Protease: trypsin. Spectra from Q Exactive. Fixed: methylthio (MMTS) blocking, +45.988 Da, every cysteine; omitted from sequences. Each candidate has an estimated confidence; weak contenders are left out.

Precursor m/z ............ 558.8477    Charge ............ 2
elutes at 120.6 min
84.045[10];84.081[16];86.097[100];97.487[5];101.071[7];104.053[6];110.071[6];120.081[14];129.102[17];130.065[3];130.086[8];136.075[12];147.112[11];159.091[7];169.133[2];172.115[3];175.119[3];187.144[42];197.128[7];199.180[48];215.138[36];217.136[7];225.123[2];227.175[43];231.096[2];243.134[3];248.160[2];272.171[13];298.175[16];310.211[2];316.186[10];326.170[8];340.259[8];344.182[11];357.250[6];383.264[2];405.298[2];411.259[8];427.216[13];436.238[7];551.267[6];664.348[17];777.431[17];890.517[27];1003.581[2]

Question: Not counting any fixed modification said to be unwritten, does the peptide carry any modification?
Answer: Negative.

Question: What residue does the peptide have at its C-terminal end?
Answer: Lysine, written K.

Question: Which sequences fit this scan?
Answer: {"ILLLLDSTTK": 0.99}

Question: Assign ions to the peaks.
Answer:
imm K-NH3: 84.081
imm L/I: 86.097
y1-H2O: 129.102
y1-NH3: 130.086
y1: 147.112
a2: 199.180
b2: 227.175
y2: 248.160
b3: 340.259
y4: 436.238
y5: 551.267
y6: 664.348
y7: 777.431
y8: 890.517

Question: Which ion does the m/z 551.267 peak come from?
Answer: The peak at m/z 551.267 belongs to y5, i.e. the last 5 residues (DSTTK), charge 1+.

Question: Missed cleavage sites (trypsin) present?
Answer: Count: 0.

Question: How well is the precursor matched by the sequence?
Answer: Calculation gives m/z 558.8474, hence an error of +0.6 ppm.